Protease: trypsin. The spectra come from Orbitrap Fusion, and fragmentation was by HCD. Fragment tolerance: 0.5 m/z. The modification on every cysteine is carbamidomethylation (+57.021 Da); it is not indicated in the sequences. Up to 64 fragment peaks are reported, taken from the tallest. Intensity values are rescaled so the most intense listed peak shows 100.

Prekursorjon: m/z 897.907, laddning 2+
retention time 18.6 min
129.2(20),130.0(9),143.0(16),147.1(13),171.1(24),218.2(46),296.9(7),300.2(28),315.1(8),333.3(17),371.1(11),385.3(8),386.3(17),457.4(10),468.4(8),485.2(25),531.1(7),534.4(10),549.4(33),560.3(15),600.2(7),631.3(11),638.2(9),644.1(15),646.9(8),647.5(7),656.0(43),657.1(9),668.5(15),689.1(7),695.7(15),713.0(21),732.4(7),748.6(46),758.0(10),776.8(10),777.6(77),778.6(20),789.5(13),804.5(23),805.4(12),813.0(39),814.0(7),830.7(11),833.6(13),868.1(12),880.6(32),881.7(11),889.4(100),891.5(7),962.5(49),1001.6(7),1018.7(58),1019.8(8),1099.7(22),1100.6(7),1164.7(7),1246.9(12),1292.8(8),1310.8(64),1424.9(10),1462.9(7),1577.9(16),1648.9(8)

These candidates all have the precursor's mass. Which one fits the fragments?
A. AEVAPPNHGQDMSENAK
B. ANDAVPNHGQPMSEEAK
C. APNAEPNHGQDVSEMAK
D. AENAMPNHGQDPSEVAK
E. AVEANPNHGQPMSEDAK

Answer: E
Matches (b and y ions) = 13 for A, 6 for B, 7 for C, 9 for D and 24 for E.

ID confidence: 0.99
Assignments: {"y1-H2O": 129.2, "y1": 147.1, "b2": 171.1, "y2": 218.2, "b3": 300.2, "y3": 333.3, "b4": 371.1, "a5": 457.4, "b5-NH3": 468.4, "b5": 485.2, "y5": 549.4, "y12-H2O²⁺": 646.9, "y12²⁺": 656.0, "a7": 668.5, "y13²⁺": 713.0, "y14²⁺": 748.6, "y7": 777.6, "y7 13C": 778.6, "b15²⁺": 789.5, "y15²⁺": 813.0, "b8": 833.6, "y9": 962.5, "b10-NH3": 1001.6, "b10": 1018.7, "b10 13C": 1019.8, "y10": 1099.7, "y10 13C": 1100.6, "b12": 1246.9, "y12-H2O": 1292.8, "y12": 1310.8, "y13": 1424.9, "b14": 1462.9, "b15": 1577.9, "b16": 1648.9}